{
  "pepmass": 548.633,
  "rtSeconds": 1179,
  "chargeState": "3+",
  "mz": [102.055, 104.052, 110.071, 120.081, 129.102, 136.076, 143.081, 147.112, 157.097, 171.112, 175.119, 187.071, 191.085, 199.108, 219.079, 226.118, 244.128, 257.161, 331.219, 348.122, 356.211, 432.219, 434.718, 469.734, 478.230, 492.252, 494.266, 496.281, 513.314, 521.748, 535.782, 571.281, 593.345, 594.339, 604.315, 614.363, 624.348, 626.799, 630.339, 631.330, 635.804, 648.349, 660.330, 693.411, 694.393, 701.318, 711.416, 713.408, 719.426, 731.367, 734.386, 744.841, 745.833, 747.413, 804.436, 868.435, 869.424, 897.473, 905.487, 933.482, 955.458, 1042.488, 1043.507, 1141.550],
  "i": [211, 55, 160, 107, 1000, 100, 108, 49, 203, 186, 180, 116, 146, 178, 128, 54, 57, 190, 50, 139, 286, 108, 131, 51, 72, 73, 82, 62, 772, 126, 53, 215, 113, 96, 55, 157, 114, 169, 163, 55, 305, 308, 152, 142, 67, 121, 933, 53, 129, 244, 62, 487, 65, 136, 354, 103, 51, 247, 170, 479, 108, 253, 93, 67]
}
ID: QRVYTVGEPTPLQR - 0.99
Molecular formula: C72H118N22O22
Bonds covered: 7 of 13
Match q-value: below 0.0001
Protein match: threonine ammonia-lyase (Amuc_0585, B2UPE5)
Organism: Akkermansia muciniphila
Residues the ladder does not order: Q1-T5, P11-Q13
Fragment annotation: 711.416 (y6) | 513.314 (y4) | 933.482 (b8) | 804.436 (b7) | 648.349 (b5) | 356.211 (y6^2+) | 897.473 (y8) | 102.055 (E immonium) | 257.161 (y4^2+) | 171.112 (int PT-CO) | 175.119 (y1) | 199.108 (int PT) | 905.487 (a8) | 630.339 (b5-H2O) | 614.363 (y5) | 693.411 (y6-H2O) | 747.413 (b6) | 187.071 (int GE) | 136.076 (Y immonium) | 694.393 (y6-NH3)
Likely co-fragmented peptide: GVSMEVSSHALDQER (3+, m/z 548.93): 157.097 (b2) | 244.128 (b3) | 432.219 (y3) | 660.330 (y5) | 731.367 (y6) | 955.458 (y8) | 1042.488 (y9)

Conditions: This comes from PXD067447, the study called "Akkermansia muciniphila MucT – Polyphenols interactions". The sample is from Akkermansia muciniphila ATCC BAA-835. The sample: strain: MucT (ATCC BAA-835); material: cells; medium: basal medium; treatment: vehicle control; time: 12 h. Peptides were produced with trypsin as the protease. The measurements used Orbitrap Exploris 480 as the mass spectrometer and HCD for fragmentation.